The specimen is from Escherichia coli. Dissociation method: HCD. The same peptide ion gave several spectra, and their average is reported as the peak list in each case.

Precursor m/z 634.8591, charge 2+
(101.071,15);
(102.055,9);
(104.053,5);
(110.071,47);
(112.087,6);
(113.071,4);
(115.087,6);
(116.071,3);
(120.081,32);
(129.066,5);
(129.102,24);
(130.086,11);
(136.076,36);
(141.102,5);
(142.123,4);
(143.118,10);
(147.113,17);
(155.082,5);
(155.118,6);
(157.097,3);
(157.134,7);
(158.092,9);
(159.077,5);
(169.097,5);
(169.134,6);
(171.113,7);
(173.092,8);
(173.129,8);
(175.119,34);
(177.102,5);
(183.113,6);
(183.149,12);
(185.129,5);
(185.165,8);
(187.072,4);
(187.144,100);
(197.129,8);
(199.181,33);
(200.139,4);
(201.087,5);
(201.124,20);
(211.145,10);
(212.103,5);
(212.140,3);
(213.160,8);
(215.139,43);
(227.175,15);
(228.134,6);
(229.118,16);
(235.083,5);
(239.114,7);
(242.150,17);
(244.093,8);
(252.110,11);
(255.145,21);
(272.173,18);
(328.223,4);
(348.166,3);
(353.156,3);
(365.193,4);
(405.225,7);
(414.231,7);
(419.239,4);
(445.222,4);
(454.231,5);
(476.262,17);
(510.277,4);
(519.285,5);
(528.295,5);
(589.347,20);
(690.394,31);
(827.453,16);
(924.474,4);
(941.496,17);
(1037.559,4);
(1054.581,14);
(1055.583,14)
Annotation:
mz,ion
110.071,imm(H)
112.087,imm(R-NH3)
120.081,imm(F)
143.118,LG-CO internal
158.092,y1-NH3
171.113,LG internal
175.119,y1
187.144,a2
197.129,b2-H2O
199.181,IL-CO internal
200.139,LN-CO internal
215.139,b2
227.175,IL internal
228.134,LN internal
239.114,HT internal
252.110,NH internal
255.145,y2-NH3
272.173,y2
328.223,b3
353.156,NHT internal
365.193,LNH internal
405.225,y7-H2O^2+
414.231,y7^2+
419.239,y3
476.262,y4
519.285,y9-NH3^2+
589.347,y5
690.394,y6
827.453,y7
924.474,y8-NH3
941.496,y8
1037.559,y9-NH3
1054.581,y9
1055.583,y9 13C
What it could be:
#1 TILNHTLGFPR	75%
#2 TIINHTLGFPR	25%